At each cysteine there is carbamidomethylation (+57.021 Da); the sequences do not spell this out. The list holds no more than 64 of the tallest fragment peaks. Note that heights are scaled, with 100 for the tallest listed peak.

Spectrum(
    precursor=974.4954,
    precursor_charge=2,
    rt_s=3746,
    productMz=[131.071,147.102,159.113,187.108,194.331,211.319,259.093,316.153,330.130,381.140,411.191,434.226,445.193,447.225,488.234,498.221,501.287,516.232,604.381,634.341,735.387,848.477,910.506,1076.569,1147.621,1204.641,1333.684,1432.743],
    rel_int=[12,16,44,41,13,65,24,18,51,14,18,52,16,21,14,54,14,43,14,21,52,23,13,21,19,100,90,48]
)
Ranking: {"SVEEAVEGADIITTVTADK": 0.99}
Intensity explained: 78% | From protein: Ornithine cyclodeaminase (ocd, Q59175) | Position in protein: 194-212 | Taxon: Brucella abortus | Measured neutral mass: 1946.976 Da | Residues the ladder does not order: S1-V2, D10-I11, T14-V15, T16-K19
What each peak is: 159.113 = a_2, 187.108 = b_2, 259.093 = internal-EE, 316.153 = b_3, 330.130 = internal-EEA, 434.226 = y_4, 445.193 = b_4, 488.234 = a_5, 498.221 = b_5-H2O, 516.232 = b_5, 634.341 = y_6, 735.387 = y_7, 848.477 = y_8, 1076.569 = y_10, 1147.621 = y_11, 1204.641 = y_12, 1333.684 = y_13, 1432.743 = y_14

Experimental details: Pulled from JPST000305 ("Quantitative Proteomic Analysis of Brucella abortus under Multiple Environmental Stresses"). The sample is from Brucella abortus. Sample conditions: strain: 104-M; material: cells. Protease used: trypsin. Measurements were performed with Q Exactive as the instrument.